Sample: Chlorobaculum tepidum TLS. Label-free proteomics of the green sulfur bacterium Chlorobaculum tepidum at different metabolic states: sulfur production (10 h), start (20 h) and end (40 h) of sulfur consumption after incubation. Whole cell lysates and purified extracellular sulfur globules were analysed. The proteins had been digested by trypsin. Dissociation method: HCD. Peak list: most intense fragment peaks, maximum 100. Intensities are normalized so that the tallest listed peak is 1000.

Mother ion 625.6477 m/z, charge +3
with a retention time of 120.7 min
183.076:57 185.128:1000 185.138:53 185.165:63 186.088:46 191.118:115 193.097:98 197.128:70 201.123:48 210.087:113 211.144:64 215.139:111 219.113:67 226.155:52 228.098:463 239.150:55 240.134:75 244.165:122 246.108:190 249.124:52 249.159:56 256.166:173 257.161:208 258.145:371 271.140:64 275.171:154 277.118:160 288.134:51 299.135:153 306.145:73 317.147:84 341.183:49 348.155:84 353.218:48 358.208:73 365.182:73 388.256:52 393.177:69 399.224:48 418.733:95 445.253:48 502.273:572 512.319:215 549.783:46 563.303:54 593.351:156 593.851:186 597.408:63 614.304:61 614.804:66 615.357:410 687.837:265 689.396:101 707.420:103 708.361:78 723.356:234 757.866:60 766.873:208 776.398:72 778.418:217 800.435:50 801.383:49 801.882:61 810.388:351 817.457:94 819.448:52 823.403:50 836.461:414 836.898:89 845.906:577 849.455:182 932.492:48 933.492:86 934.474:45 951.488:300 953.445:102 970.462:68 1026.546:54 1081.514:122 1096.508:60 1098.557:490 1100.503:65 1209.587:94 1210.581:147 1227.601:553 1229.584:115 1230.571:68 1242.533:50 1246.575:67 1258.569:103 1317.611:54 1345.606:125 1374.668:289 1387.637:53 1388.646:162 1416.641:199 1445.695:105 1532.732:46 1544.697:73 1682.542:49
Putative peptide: ALASSAFEFDERYIQK [99%]
Mods: none | Elemental formula: C85H127N21O27 | Intensity explained: 58% | Order not shown by the fragments: A1-L2, R12-Y13, Q15-K16
Identified fragments:
ion	m/z
b2	185.128
internal-AF-CO	191.118
internal-AF	219.113
internal-ASS-H2O	228.098
internal-ASS	246.108
internal-FE-CO	249.124
b3	256.166
y2-H2O	257.161
y2-NH3	258.145
y2	275.171
internal-FE	277.118
internal-SAF-H2O	288.134
internal-SAF	306.145
internal-ASSA	317.147
internal-AFE	348.155
y3	388.256
internal-SSAF	393.177
y6++	418.733
y8++	549.783
y9++	614.304
y9++ 13C	614.804
y10++	687.837
y5	707.420
y11++	723.356
y12-H2O++	757.866
y12++	766.873
y13-H2O++	801.383
y13-NH3++	801.882
y13++	810.388
y6	836.461
y14-H2O++	836.898
y14++	845.906
y7	951.488
y8	1098.557
y9-H2O	1209.587
y9-NH3	1210.581
y9	1227.601
y10	1374.668
y11	1445.695
y12	1532.732
Apparently also in the isolation window: GYKLENATM[Oxidation]AYLGQAAR, 3+, precursor 624.98. Ions: y4 445.253, y5 502.273, y6 615.357, b7 776.398, y7 778.418, y8 849.455, b11 1258.569